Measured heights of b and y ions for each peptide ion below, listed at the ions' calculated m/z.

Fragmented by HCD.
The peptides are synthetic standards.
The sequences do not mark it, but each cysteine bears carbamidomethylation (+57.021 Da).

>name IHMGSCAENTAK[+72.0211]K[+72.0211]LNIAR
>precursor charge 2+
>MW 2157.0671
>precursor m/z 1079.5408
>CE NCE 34
175.1190 ... 19 y1
246.1561 ... 12 y2
251.1503 ... 100 b2
359.2401 ... 6 y3
382.1907 ... 37 b3
439.2122 ... 4 b4
473.2831 ... 14 y4
526.2442 ... 4 b5
586.3671 ... 10 y5
786.4832 ... 12 y6
986.5993 ... 11 y7
1057.6365 ... 16 y8
1158.6841 ... 10 y9
1272.7271 ... 22 y10
1401.7697 ... 11 y11
1472.8068 ... 14 y12
1776.8909 ... 11 y15
$$$$

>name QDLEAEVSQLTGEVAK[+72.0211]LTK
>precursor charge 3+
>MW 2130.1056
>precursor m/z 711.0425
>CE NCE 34
147.1128 ... 23 y1
244.0928 ... 67 b2
248.1605 ... 22 y2
357.1768 ... 26 b3
361.2445 ... 25 y3
557.2566 ... 20 b5
561.3607 ... 31 y4
632.3978 ... 34 y5
686.2991 ... 47 b6
731.4662 ... 27 y6
785.3676 ... 21 b7
860.5088 ... 18 y7
917.5302 ... 100 y8
1018.5779 ... 79 y9
1131.6620 ... 19 y10
$$$$

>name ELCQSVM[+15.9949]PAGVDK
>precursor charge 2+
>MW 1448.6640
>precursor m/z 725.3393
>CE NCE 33
147.1128 ... 15 y1
243.1339 ... 8 b2
262.1397 ... 20 y2
361.2082 ... 4 y3
418.2296 ... 29 y4
489.2667 ... 9 y5
586.3195 ... 100 y6
733.3549 ... 30 y7
832.4233 ... 15 y8
919.4553 ... 41 y9
1047.5139 ... 13 y10
$$$$

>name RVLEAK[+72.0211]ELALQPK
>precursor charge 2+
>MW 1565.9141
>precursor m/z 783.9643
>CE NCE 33
147.1128 ... 17 y1
244.1656 ... 96 y2
369.2609 ... 2 b3
372.2242 ... 6 y3
385.2320 ... 4 b6 2+
449.7533 ... 15 b7 2+
485.3082 ... 3 y4
498.3035 ... 7 b4
506.2953 ... 16 b8 2+
541.8138 ... 12 b9 2+
556.3453 ... 3 y5
569.3406 ... 6 b5
769.4567 ... 5 b6
898.4993 ... 28 b7
1011.5833 ... 13 b8
1082.6205 ... 50 b9
1195.7045 ... 49 b10
1323.7631 ... 100 b11
$$$$

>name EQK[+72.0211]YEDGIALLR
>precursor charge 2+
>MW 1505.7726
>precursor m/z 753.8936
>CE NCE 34
175.1190 ... 44 y1
258.1085 ... 10 b2
288.2030 ... 18 y2
401.2871 ... 12 y3
458.2245 ... 21 b3
472.3242 ... 31 y4
585.4083 ... 6 y5
642.4297 ... 69 y6
757.4567 ... 49 y7
886.4993 ... 82 y8
1049.5626 ... 100 y9
1249.6787 ... 40 y10
$$$$

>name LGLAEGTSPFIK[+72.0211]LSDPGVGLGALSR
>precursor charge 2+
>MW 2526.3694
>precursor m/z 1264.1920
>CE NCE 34
171.1128 ... 3 b2
175.1190 ... 8 y1
262.1510 ... 3 y2
284.1969 ... 4 b3
503.2936 ... 4 y5
673.3992 ... 7 y7
926.5418 ... 100 y10
1041.5596 ... 3 b21 2+
1041.5687 ... 3 y11
1128.6007 ... 9 y12
1241.6848 ... 10 y13
1441.8009 ... 9 y14
1554.8850 ... 3 y15
1799.0061 ... 10 y17
$$$$

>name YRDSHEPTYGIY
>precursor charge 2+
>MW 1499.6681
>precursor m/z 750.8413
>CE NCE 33
182.0812 ... 14 y1
295.1652 ... 7 y2
394.6697 ... 50 b6 2+
435.1987 ... 8 b3
443.1961 ... 27 b7 2+
493.7200 ... 28 b8 2+
522.2307 ... 6 b4
575.2516 ... 7 b9 2+
603.7623 ... 70 b10 2+
659.2896 ... 38 b5
660.3044 ... 16 b11 2+
713.3505 ... 11 y6
788.3322 ... 100 b6
986.4326 ... 6 b8
1206.5175 ... 32 b10
1319.6014 ... 5 b11
$$$$

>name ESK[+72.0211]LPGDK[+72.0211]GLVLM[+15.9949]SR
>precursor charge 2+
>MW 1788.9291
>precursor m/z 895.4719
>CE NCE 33
175.1190 ... 5 y1
262.1510 ... 4 y2
400.1953 ... 7 b7 2+
409.1864 ... 4 y3
417.1980 ... 51 b3
496.2839 ... 1 y8 2+
522.2704 ... 9 y4
530.2820 ... 3 b4
621.3389 ... 7 y5
630.8345 ... 42 y11 2+
687.3765 ... 4 y12 2+
734.4229 ... 2 y6
791.4444 ... 11 y7
991.5605 ... 11 y8
999.4993 ... 1 b8
1106.5874 ... 3 y9
1163.6089 ... 9 y10
1260.6616 ... 100 y11
1373.7457 ... 7 y12
$$$$

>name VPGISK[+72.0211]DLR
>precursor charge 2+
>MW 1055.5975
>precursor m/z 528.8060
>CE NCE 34
175.1190 ... 21 y1
197.1284 ... 12 b2
254.1499 ... 8 b3
288.2030 ... 63 y2
302.1767 ... 2 y4 2+
367.2340 ... 2 b4
385.2082 ... 2 b7 2+
403.2299 ... 6 y3
441.7502 ... 1 b8 2+
479.2718 ... 100 y8 2+
603.3461 ... 10 y4
690.3781 ... 50 y5
769.4091 ... 3 b7
803.4622 ... 16 y6
860.4836 ... 82 y7
957.5364 ... 39 y8
$$$$

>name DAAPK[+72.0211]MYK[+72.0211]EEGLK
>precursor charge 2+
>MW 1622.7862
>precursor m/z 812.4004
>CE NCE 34
147.1128 ... 26 y1
187.0713 ... 64 b2
258.1085 ... 9 b3
260.1969 ... 8 y2
317.2183 ... 11 y3
446.2609 ... 9 y4
555.2773 ... 4 b5
575.3035 ... 12 y5
635.3234 ... 8 y9 2+
683.8498 ... 100 y10 2+
719.3683 ... 6 y11 2+
775.4196 ... 17 y6
938.4829 ... 37 y7
1069.5234 ... 64 y8
1269.6395 ... 22 y9
1366.6923 ... 53 y10
$$$$

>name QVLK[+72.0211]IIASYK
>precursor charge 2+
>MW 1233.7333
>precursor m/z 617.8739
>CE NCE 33
147.1128 ... 52 y1
228.1343 ... 35 b2
310.1761 ... 35 y2
341.2183 ... 26 b3
397.2082 ... 44 y3
447.7684 ... 9 y7 2+
468.2453 ... 62 y4
504.3104 ... 6 y8 2+
581.3293 ... 65 y5
694.4134 ... 100 y6
894.5295 ... 63 y7
1007.6136 ... 82 y8
1106.6820 ... 4 y9
$$$$

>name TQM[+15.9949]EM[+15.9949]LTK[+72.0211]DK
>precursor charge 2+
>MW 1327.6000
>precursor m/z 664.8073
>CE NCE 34
147.1128 ... 40 y1
230.1135 ... 100 b2
262.1397 ... 44 y2
462.2558 ... 52 y3
563.3035 ... 85 y4
676.3876 ... 43 y5
823.4230 ... 41 y6
952.4656 ... 36 y7
1099.5010 ... 48 y8
$$$$